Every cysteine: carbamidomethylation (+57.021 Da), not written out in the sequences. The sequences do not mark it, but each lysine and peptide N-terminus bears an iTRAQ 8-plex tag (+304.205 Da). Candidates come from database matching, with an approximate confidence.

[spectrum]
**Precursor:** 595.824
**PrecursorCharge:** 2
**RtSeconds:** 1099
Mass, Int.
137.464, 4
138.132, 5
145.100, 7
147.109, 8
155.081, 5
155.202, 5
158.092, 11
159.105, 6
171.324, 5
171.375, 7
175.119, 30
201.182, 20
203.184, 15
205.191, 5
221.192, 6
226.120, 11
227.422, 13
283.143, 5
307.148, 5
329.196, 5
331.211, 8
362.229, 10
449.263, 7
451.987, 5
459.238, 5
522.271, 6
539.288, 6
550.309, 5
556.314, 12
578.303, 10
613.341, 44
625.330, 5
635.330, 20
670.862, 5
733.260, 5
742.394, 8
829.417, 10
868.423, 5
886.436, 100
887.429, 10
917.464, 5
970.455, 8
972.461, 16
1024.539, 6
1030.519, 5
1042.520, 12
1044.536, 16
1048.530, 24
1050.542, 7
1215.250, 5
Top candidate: GSEGPQGVR - very high, 99%
Modified residues: only the fixed ones
Share of listed intensity explained: 33%
Bond coverage: 7 of 8
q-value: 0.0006
Neutral mass: 1189.633 Da
Order not shown by the fragments: P5-Q6
Peaks accounted for: y1 at 175.119, y3 at 331.211, y5 at 556.314, y6 at 613.341, y7 at 742.394, y8 at 829.417, b1 at 362.229, b2 at 449.263, b3 at 578.303, b4 at 635.330, b7 at 917.464, y1-NH3 at 158.092, y5-NH3 at 539.288, a3 at 550.309

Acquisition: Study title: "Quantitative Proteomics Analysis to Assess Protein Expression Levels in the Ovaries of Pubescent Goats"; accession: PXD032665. Origin (species): Capra hircus. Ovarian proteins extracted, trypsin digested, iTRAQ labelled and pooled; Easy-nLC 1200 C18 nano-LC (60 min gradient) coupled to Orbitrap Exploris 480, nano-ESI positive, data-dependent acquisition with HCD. Experimental condition: strain: Anhui white goat; material: ovary; itraq mix: prepubertal and pubertal ovaries. The protein sample was treated with trypsin for digestion.